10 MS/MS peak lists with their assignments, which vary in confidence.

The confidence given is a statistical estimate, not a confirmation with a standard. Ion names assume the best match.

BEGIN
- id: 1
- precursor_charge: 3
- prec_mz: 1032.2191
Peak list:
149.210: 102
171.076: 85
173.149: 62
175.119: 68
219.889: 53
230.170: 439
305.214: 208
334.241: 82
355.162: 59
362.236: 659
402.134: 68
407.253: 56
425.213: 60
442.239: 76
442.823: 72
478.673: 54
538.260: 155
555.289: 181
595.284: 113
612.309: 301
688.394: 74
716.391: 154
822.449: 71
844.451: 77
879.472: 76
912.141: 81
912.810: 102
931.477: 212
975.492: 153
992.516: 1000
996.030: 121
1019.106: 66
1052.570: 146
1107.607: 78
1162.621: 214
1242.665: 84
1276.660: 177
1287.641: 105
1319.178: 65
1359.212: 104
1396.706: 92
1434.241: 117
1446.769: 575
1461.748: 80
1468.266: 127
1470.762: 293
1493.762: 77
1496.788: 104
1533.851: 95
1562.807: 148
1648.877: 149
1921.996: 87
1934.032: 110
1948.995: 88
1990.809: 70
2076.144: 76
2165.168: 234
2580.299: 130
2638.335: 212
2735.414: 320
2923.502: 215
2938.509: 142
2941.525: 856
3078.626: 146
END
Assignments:
175.119	y(1) +R
442.239	y(4) +P[+15.9949]GP
555.289	y(5) +P[+15.9949]
612.309	y(6) +G
822.449	y(8) +PI
879.472	y(9) +G
992.516	y(10) +P[+15.9949]
1162.621	y(12) +GL
1276.660	y(13) +N
1446.769	y(15) +GL
362.236	b(1) +[+304.2071]-G
716.391	b(5)
844.451	b(7) +AG
931.477	b(8) +S
1533.851	b(11) +P[+15.9949]GK[+304.2071]
1648.877	b(12) +D
425.213	y(4)-NH3
538.260	y(5)-NH3
595.284	y(6)-NH3
975.492	y(10)-NH3
334.241	a(1)
688.394	a(5)
171.076	int P[+15.9949]G
355.162	int PP[+15.9949]GS
305.214	whole tag
Top candidate: [+304.2071]-GPP[+15.9949]GSAGSP[+15.9949]GK[+304.2071]DGLNGLP[+15.9949]GPIGP[+15.9949]P[+15.9949]GPR
Confidence: 0.65

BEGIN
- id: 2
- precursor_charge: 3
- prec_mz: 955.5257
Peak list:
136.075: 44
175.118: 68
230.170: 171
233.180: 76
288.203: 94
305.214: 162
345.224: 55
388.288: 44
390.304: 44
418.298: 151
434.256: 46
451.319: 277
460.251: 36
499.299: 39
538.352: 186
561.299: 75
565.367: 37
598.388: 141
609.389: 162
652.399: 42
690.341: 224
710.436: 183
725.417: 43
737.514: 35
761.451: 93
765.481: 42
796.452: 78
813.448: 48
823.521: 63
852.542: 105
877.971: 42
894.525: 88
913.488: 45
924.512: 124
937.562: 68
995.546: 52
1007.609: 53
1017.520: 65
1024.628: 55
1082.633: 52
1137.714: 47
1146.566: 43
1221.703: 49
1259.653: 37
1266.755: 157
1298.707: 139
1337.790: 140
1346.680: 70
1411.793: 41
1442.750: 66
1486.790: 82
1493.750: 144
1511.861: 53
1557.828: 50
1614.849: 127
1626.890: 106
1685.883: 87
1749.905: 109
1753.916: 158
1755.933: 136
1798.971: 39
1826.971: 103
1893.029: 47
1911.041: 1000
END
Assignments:
451.319	y(1) +K[+304.2071]
538.352	y(2) +S
609.389	y(3) +A
710.436	y(4) +T
823.521	y(5) +L
937.562	y(6) +N
737.514	b(1) +[+304.2071]-K[+304.2071]
852.542	b(2) +D
1024.628	b(4) +AT
1137.714	b(5) +L
1266.755	b(6) +E
1337.790	b(7) +A
1486.790	b(8) +C[+45.9877]
1557.828	b(9) +A
1614.849	b(10) +G
1685.883	b(11) +A
1798.971	b(12) +L
1007.609	b(4)-NH3
305.214	whole tag
Top candidate: [+304.2071]-K[+304.2071]DATLEAC[+45.9877]AGALQ[+0.9840]NLTASK[+304.2071]
Confidence: 0.70
Alternatives: [+304.2071]-K[+304.2071]DATLEAC[+45.9877]AGALQN[+0.9840]LTASK[+304.2071] (prob. 0.10); [+304.2071]-K[+304.2071]DATLEAC[+45.9877]AGALQNLTASK[+304.2071] via the M+1 peak (prob. 0.10)

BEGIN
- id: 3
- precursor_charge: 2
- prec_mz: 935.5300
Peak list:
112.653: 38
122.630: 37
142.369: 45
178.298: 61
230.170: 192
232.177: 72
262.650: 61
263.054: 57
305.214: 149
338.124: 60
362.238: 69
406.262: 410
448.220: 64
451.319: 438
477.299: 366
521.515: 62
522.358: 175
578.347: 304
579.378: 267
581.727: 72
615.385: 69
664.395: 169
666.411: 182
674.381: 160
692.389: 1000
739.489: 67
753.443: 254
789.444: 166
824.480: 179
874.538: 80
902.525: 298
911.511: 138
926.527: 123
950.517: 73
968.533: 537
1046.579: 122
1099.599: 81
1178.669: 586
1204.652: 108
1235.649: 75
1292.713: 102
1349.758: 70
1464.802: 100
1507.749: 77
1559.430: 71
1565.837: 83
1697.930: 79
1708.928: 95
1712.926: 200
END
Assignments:
451.319	y(1) +K[+304.2071]
522.358	y(2) +A
579.378	y(3) +G
666.411	y(4) +S
753.443	y(5) +S
824.480	y(6) +A
911.511	y(7) +S
968.533	y(8) +G
1178.669	y(10) +PI
1292.713	y(11) +N
1464.802	y(13) +AT
406.262	b(1) +[+304.2071]-T
477.299	b(2) +A
578.347	b(3) +T
692.389	b(4) +N
789.444	b(5) +P
902.525	b(6) +I
1046.579	b(8) +GS
1204.652	b(10) +AS
950.517	y(8)-H2O
674.381	b(4)-H2O
1099.599	b(9)-H2O
664.395	a(4)
926.527	prec-H2O++
305.214	whole tag
Top candidate: [+304.2071]-TATNPIGSASSGAK[+304.2071]
Confidence: 0.99
Intensity explained: 78%
Order taken from the database: none

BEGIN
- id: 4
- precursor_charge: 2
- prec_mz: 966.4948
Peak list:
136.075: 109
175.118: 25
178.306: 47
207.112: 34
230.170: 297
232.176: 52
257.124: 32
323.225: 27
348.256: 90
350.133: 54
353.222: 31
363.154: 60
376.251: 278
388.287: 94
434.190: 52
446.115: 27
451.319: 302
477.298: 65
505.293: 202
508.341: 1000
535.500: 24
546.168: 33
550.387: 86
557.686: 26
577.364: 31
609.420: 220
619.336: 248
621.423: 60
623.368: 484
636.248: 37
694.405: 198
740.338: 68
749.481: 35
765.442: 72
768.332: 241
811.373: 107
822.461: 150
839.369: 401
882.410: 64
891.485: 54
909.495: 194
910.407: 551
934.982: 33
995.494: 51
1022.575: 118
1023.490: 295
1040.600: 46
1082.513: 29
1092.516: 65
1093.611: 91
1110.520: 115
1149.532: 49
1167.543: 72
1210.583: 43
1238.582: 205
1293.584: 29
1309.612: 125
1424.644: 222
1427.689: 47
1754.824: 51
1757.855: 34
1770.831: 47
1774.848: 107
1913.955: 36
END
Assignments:
451.319	y(1) +K[+304.2071]
508.341	y(2) +G
623.368	y(3) +N[+0.9840]
694.405	y(4) +A
765.442	y(5) +A
822.461	y(6) +G
909.495	y(7) +S
1022.575	y(8) +L
1093.611	y(9) +A
1427.689	y(12) +NC[+45.9877]A
376.251	b(1) +[+304.2071]-A
505.293	b(2) +E
619.336	b(3) +N
768.332	b(4) +C[+45.9877]
839.369	b(5) +A
910.407	b(6) +A
1023.490	b(7) +L
1110.520	b(8) +S
1167.543	b(9) +G
1238.582	b(10) +A
1309.612	b(11) +A
1424.644	b(12) +N[+0.9840]
891.485	y(7)-H2O
1092.516	b(8)-H2O
1149.532	b(9)-H2O
348.256	a(1)
477.298	a(2)
740.338	a(4)
811.373	a(5)
882.410	a(6)
995.494	a(7)
1210.583	a(10)
Top candidate: [+304.2071]-AENC[+45.9877]AALSGAAN[+0.9840]GK[+304.2071]
Confidence: 0.90

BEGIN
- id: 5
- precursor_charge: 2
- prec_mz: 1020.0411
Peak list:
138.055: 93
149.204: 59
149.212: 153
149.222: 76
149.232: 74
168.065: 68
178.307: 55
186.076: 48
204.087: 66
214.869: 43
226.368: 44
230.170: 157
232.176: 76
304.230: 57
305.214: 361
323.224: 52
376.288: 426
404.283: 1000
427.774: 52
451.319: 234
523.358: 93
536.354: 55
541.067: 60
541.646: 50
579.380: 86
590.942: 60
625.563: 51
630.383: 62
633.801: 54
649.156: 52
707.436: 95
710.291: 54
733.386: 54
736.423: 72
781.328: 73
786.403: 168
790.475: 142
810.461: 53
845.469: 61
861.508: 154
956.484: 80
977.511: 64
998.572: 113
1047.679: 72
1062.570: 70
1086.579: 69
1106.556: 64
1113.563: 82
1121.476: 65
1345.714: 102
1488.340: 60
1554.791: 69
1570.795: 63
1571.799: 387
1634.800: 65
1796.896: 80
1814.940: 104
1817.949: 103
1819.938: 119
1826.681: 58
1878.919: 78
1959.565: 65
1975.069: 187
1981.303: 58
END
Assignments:
451.319	y(1) +K[+304.2071]
579.380	y(2) +Q
707.436	y(3) +Q
1062.570	y(6) +HAM[+15.9949]
1634.800	y(11)
404.283	b(1) +[+304.2071]-V
630.383	b(3) +PE
845.469	b(5) +NT
1113.563	b(7) +MH
790.475	y(4)-CH4SO
861.508	y(5)-CH4SO
998.572	y(6)-CH4SO
1570.795	y(11)-CH4SO
376.288	a(1)
710.291	int PENTMH
305.214	whole tag
1571.799	y(11)-CH4SO 13C
Top candidate: [+304.2071]-VPENTMHAM[+15.9949]QQK[+304.2071] via the M+1 peak
Confidence: 0.99
Intensity explained: 49%
Order taken from the database: P2-E3, N4-T5, A8-M9

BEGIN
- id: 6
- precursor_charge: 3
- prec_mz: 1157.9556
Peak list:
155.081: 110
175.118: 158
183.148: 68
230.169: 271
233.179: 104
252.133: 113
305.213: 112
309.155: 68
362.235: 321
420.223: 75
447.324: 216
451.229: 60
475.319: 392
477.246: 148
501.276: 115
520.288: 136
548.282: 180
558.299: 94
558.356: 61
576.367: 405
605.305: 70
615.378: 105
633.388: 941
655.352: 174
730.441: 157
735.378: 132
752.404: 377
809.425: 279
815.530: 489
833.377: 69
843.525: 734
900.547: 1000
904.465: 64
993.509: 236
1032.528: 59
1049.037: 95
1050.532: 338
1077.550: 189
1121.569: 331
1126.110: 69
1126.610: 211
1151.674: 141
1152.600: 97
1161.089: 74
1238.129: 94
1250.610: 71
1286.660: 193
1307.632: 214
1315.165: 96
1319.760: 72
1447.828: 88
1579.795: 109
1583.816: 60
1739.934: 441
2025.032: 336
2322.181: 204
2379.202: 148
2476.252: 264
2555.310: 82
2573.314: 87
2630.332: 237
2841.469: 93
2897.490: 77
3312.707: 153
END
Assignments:
175.118	y(1) +R
501.276	y(5)
558.299	y(6) +G
655.352	y(7) +P
752.404	y(8) +P
809.425	y(9) +G
993.509	y(11) +PS
1050.532	y(12) +G
1121.569	y(13) +A
1250.610	y(14) +E
1307.632	y(15) +G
1739.934	y(16) +K[+304.2071]
2025.032	y(19) +P[+15.9949]GD
1161.089	y(23)++
1238.129	y(25)++ +PG
1286.660	y(26)++ +P
1315.165	y(27)++ +G
362.235	b(1) +[+304.2071]-G
475.319	b(2) +L
576.367	b(3) +T
633.388	b(4) +G
730.441	b(5) +P
843.525	b(6) +I
900.547	b(7) +G
1151.674	b(10) +PPG
1319.760	b(12) +PA
1447.828	b(14) +GA
735.378	y(8)-NH3
1032.528	y(12)-H2O
558.356	b(3)-H2O
615.378	b(4)-H2O
447.324	a(2)
815.530	a(6)
155.081	int GP
252.133	int GPP
309.155	int GPPG
420.223	int PPGPA
451.229	int PGPAGA
477.246	int PPGPAG
904.465	int P[+15.9949]GDK[+304.2071]GE
305.213	whole tag
Top candidate: [+304.2071]-GLTGPIGPPGPAGAP[+15.9949]GDK[+304.2071]GEAGPSGPPGPTGAR
Confidence: 0.70

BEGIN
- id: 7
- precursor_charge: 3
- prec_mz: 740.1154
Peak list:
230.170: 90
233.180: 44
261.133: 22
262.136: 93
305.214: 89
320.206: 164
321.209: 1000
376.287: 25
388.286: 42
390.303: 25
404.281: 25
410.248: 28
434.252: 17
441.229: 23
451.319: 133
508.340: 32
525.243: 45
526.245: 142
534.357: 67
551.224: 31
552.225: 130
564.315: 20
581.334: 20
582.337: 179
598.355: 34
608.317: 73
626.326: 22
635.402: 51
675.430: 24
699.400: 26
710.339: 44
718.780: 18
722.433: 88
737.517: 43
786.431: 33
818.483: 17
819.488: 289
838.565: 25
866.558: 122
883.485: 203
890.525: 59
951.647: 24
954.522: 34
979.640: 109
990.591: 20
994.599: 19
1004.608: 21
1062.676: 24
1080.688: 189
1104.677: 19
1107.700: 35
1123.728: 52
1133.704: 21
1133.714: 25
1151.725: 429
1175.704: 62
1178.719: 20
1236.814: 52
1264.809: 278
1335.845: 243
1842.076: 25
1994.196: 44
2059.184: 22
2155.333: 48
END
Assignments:
451.319	y(1) +K[+304.2071]
598.355	y(2) +M[+15.9949]
699.400	y(3) +T
786.431	y(4) +S
883.485	y(5) +P
954.522	y(6) +A
737.517	b(1) +[+304.2071]-K[+304.2071]
866.558	b(2) +E
979.640	b(3) +I
1080.688	b(4) +T
1151.725	b(5) +A
1264.809	b(6) +L
1335.845	b(7) +A
534.357	y(2)-CH4SO
635.402	y(3)-CH4SO
722.433	y(4)-CH4SO
819.488	y(5)-CH4SO
890.525	y(6)-CH4SO
1062.676	b(4)-H2O
1133.714	b(5)-H2O
838.565	a(2)
951.647	a(3)
1123.728	a(5)
1236.814	a(6)
718.780	prec-CH4SO+++
305.214	whole tag
Top candidate: [+304.2071]-K[+304.2071]EITALAPSTM[+15.9949]K[+304.2071]
Confidence: 0.99
Intensity explained: 50%
Order taken from the database: none

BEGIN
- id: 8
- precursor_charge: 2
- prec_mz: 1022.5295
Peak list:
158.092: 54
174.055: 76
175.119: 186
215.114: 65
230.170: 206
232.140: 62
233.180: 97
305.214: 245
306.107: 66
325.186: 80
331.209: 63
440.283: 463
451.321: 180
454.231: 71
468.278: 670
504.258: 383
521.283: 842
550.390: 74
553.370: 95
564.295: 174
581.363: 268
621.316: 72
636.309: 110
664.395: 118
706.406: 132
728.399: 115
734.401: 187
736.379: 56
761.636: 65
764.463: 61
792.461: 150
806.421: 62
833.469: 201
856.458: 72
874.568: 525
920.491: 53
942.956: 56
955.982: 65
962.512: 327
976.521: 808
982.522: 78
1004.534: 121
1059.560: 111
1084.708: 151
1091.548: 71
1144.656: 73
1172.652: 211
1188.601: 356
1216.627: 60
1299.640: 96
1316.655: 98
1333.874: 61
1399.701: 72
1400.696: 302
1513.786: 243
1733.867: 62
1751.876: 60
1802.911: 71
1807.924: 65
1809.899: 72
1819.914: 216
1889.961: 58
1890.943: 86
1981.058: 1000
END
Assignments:
175.119	y(1) +R
232.140	y(2) +G
331.209	y(3) +V
521.283	y(4) +W[+3.9949]
636.309	y(5) +D
806.421	y(7) +AV
976.521	y(9) +GL
1091.548	y(10) +D
1188.601	y(11) +P
1316.655	y(12) +Q
468.278	b(1) +[+304.2071]-Y
581.363	b(2) +L
728.399	b(3) +M[+15.9949]
856.458	b(4) +Q
158.092	y(1)-NH3
215.114	y(2)-NH3
504.258	y(4)-NH3
1299.640	y(12)-NH3
1399.701	y(13)-CH4SO
664.395	b(3)-CH4SO
792.461	b(4)-CH4SO
1004.534	b(6)-CH4SO
440.283	a(1)
553.370	a(2)
306.107	int DW[+3.9949]
454.231	int PDGLA
305.214	whole tag
Top candidate: [+304.2071]-YLM[+15.9949]QPDGLAVDW[+3.9949]VGR
Confidence: 0.90
Intensity explained: 51%
Order taken from the database: G7-L8, A9-V10

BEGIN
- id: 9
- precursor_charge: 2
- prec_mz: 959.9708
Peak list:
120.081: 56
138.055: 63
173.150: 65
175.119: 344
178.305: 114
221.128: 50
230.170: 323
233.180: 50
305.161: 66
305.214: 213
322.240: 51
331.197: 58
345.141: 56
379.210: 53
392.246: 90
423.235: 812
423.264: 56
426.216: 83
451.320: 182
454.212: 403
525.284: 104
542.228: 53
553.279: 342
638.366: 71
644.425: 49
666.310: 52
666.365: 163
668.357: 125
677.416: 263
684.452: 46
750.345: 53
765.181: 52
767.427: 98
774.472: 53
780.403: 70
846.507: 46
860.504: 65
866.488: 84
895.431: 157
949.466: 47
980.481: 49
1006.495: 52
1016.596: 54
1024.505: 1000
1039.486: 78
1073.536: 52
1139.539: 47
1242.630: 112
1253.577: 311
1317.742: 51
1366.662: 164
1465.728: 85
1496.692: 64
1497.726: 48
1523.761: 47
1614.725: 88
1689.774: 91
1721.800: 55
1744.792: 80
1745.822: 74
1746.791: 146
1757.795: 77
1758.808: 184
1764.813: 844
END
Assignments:
175.119	y(1) +R
423.235	y(3) +TF
1024.505	y(10)
1139.539	y(11) +D
1253.577	y(13) +GG
1366.662	y(14) +I
1465.728	y(15) +V
454.212	b(1) +[+304.2071]-C[+45.9877]
553.279	b(2) +V
666.365	b(3) +I
780.403	b(5) +GG
895.431	b(6) +D
1039.486	b(8) +GS
1496.692	b(13)
305.161	y(2)-NH3
750.345	y(7)-NH3
949.466	y(9)-H2O
1006.495	y(10)-H2O
426.216	a(1)
525.284	a(2)
638.366	a(3)
345.141	int TGAD
120.081	imm(F)
305.214	whole tag
Top candidate: [+304.2071]-C[+45.9877]VIGGDGSLTGADTFR
Confidence: 0.90

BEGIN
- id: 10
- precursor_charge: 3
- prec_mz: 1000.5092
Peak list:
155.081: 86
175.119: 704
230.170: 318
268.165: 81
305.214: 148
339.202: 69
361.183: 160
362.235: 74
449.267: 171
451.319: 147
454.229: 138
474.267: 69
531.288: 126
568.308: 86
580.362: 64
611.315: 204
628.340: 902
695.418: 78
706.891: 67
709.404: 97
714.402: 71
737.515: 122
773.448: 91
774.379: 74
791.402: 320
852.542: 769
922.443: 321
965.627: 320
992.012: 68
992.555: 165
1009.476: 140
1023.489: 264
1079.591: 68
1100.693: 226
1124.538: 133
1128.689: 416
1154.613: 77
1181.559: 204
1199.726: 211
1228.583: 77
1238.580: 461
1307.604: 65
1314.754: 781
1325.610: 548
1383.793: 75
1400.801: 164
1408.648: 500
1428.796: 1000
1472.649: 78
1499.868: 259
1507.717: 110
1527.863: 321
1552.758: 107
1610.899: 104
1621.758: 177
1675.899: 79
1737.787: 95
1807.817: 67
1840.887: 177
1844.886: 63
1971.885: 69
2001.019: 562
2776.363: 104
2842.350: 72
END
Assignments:
175.119	y(1) +R
361.183	y(3) +AD
474.267	y(4) +I
531.288	y(5) +G
628.340	y(6) +P
791.402	y(7) +Y
922.443	y(8) +M
1023.489	y(9) +T
1124.538	y(10) +T
1181.559	y(11) +G
1238.580	y(12) +G
1325.610	y(13) +S
1472.649	y(14) +M[+15.9949]
737.515	b(1) +[+304.2071]-K[+304.2071]
852.542	b(2) +D
965.627	b(3) +L
1128.689	b(4) +Y
1199.726	b(5) +A
1314.754	b(6) +N[+0.9840]
1428.796	b(7) +N
1527.863	b(8) +V
611.315	y(6)-NH3
774.379	y(7)-NH3
1307.604	y(13)-H2O
1408.648	y(14)-CH4SO
1507.717	y(15)-CH4SO
1621.758	y(16)-CH4SO
1807.817	y(18)-CH4SO
1610.899	b(9)-CH4SO
1100.693	a(4)
1400.801	a(7)
1499.868	a(8)
155.081	int PG
268.165	int PGI
339.202	int PGIA
454.229	int PGIAD
305.214	whole tag
Top candidate: [+304.2071]-K[+304.2071]DLYAN[+0.9840]NVM[+15.9949]SGGTTMYPGIADR
Confidence: 0.90
Alternatives: [+304.2071]-K[+304.2071]DLYANN[+0.9840]VM[+15.9949]SGGTTMYPGIADR (prob. 0.05)
Intensity explained: 77%
Order taken from the database: A20-D21

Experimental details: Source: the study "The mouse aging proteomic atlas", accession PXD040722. Species: Mus musculus. The digesting enzyme was trypsin. The peptides were measured on Orbitrap Fusion Lumos.